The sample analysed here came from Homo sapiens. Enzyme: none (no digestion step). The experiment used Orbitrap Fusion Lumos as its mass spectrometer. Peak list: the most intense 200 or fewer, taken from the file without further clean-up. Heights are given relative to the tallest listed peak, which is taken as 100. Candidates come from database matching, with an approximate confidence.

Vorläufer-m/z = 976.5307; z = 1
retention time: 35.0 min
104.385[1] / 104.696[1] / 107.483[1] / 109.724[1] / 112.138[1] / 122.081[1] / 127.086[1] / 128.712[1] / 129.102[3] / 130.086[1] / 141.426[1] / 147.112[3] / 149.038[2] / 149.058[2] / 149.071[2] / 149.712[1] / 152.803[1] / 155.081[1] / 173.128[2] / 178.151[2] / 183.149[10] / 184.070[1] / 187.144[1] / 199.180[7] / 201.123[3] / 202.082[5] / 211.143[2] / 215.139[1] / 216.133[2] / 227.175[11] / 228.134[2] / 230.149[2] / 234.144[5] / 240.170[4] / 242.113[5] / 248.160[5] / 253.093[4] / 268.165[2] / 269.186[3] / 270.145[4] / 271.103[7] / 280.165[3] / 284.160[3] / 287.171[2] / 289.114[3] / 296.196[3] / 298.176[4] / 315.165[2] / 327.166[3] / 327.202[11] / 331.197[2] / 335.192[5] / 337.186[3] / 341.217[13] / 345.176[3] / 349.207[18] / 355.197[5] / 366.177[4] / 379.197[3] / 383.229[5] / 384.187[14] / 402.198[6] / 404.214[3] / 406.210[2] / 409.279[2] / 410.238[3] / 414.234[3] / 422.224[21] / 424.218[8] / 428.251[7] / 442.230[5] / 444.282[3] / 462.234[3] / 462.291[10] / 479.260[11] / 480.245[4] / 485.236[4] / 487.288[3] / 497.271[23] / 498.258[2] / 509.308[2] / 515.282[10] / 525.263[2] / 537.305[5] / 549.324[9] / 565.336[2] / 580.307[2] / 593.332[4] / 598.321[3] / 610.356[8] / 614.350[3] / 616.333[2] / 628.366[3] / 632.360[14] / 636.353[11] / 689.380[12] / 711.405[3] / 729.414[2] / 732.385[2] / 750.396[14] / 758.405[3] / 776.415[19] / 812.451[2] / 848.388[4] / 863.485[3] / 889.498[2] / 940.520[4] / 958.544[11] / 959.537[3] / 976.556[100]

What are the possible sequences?
SISGPISTSK
P(correct): 99%
Not ruled out: none

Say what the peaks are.
129.102	y1-H2O
147.112	y1
173.128	a2
201.123	b2
216.133	y2-H2O
234.144	y2
242.113	internal SGP
268.165	internal GPI
280.165	internal PIS-H2O
298.176	internal PIS
335.192	y3
345.176	b4
355.197	internal ISGP
404.214	y4-H2O
414.234	a5
422.224	y4
424.218	b5-H2O
442.230	b5
537.305	b6-H2O
614.350	y6-H2O
632.360	y6
689.380	y7
758.405	y8-H2O
776.415	y8
889.498	y9
Probable second peptide in the scan: IINSSITTK [z=1] - b2 227.175, y2 248.160, b3 341.217, y3 349.207, b4 428.251, y4 462.291, b5 515.282, y5 549.324, b6 628.366, y6 636.353, b7 729.414, y7 750.396, y8 863.485